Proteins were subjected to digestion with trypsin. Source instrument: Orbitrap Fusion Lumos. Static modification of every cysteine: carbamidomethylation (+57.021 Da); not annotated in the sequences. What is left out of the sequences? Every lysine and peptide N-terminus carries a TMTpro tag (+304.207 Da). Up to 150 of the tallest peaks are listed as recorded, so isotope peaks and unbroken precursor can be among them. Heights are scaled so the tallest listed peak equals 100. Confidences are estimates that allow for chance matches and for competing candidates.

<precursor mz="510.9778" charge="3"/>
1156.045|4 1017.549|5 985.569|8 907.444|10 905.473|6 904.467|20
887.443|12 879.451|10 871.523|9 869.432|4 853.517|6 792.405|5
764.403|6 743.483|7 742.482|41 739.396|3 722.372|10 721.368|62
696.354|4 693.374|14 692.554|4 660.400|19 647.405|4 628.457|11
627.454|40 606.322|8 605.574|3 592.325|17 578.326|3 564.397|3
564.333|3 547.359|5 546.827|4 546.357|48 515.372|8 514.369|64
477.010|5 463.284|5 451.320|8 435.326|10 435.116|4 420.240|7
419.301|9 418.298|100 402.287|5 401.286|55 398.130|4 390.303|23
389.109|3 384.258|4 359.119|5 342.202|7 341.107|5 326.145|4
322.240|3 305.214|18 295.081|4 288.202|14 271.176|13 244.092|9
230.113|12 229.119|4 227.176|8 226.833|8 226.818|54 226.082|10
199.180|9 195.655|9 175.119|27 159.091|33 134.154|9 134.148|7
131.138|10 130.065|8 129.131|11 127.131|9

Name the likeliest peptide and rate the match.
1. IQNEDLIILR - 99%

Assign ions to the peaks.
* 175.12 = y1
* 288.20 = y2
* 401.29 = y3
* 514.37 = y4
* 627.45 = y5
* 742.48 = y6
* 871.52 = y7
* 985.57 = y8
* 418.30 = b1
* 546.36 = b2
* 660.40 = b3
* 904.47 = b5
* 1017.55 = b6
* 271.18 = y2-NH3
* 384.26 = y3-NH3
* 853.52 = y7-H2O
* 887.44 = b5-NH3
* 390.30 = a1
* 199.18 = int. LI-CO
* 226.08 = int. NE-H2O
* 227.18 = int. LI
* 229.12 = int. DL
* 244.09 = int. NE
* 341.11 = int. NED-H2O
* 342.20 = int. DLI
* 359.12 = int. NED
* 305.21 = tag ion
* 127.13 = reporter ion
* 129.13 = reporter ion
* 131.14 = reporter ion
* 134.15 = reporter ion
* 134.15 = reporter ion
* 402.29 = y3 13C
* 419.30 = b1 13C
* 515.37 = y4 13C
* 547.36 = b2 13C
* 628.46 = y5 13C
* 743.48 = y6 13C
* 905.47 = b5 13C

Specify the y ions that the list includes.
y1, y2, y3, y4, y5, y6, y7 and y8.

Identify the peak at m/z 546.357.
Peak m/z 546.357 -> b2: the first 2 residues (IQ), charge 1+.

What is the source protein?
Co-chaperonin GroES (groES, Q6MI28), residues 205 to 214.